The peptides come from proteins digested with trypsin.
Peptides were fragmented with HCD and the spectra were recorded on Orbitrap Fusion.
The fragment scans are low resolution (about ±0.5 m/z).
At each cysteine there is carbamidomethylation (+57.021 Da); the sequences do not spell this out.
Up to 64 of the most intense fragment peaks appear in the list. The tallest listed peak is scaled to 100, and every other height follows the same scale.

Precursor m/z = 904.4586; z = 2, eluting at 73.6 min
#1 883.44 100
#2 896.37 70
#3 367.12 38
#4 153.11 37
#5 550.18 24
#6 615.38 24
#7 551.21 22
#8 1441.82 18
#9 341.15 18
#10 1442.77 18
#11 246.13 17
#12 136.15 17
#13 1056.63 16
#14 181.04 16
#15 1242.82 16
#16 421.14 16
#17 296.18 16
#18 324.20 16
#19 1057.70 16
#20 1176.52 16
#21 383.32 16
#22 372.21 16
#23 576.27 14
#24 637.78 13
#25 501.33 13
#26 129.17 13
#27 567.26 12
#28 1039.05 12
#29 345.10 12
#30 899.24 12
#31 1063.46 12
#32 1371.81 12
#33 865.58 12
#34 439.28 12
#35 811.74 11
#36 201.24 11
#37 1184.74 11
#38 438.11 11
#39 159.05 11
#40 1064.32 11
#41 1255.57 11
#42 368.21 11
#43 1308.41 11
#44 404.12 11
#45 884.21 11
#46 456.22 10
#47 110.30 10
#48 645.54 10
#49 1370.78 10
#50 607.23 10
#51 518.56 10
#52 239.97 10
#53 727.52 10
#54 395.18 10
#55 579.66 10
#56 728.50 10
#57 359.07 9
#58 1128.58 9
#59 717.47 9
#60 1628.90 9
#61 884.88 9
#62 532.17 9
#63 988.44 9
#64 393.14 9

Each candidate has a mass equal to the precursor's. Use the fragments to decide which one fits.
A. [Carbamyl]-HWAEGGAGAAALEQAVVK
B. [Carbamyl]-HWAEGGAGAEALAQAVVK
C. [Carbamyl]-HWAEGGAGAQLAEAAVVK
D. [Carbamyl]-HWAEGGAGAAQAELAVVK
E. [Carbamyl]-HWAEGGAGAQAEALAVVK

The answer is B.

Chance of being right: 0.90
Assigned peaks: 246.13 [y2], 345.10 [y3], 615.38 [y6], 728.50 [y7], 1056.63 [y11], 1184.74 [y13], 1370.78 [y15], 1441.82 [y16], 181.04 [b1], 367.12 [b2], 438.11 [b3], 567.26 [b4], 129.17 [y1-H2O], 153.11 [a1], 896.37 [precursor-NH3++], 159.05 [Imm-W], 368.21 [b2 M+1], 1442.77 [y16 M+1]